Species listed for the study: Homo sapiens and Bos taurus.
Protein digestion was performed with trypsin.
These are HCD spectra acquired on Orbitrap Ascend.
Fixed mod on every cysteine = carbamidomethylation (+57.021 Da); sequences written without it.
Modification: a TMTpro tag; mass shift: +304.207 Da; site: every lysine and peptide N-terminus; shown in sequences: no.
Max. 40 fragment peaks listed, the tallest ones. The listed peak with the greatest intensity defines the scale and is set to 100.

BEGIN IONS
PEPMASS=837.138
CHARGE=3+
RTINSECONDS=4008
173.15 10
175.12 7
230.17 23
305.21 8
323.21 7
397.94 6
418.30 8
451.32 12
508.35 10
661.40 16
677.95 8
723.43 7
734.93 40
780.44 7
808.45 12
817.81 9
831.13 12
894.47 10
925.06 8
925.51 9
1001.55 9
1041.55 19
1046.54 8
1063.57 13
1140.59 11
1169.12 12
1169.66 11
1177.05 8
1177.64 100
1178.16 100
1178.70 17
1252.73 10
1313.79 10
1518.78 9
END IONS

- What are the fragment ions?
  734.93: b7++ | 1041.55: y7+ | 661.40: b3+ | 808.45: b4+ | 831.13: parent-H2O+++ | 451.32: y1+ | 508.35: y2+ | 1001.55: b12++ | 305.21: tag ion | 418.30: b1+ | 1046.54: y13++ | 723.43: y4+

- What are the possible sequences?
  1. LQDFKLDFGNSQGK, probability 99%

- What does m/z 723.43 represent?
  The peak at m/z 723.43 belongs to y4+, i.e. the last 4 residues (SQGK), charge 1+.

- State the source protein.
  Gamma-glutamylcyclotransferase (GGCT, O75223, Homo sapiens), residues 46 to 59.

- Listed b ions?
  b1, b3, b4, b7 and b12.

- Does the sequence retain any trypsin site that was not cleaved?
  Missed cleavage count: 1; located after K5.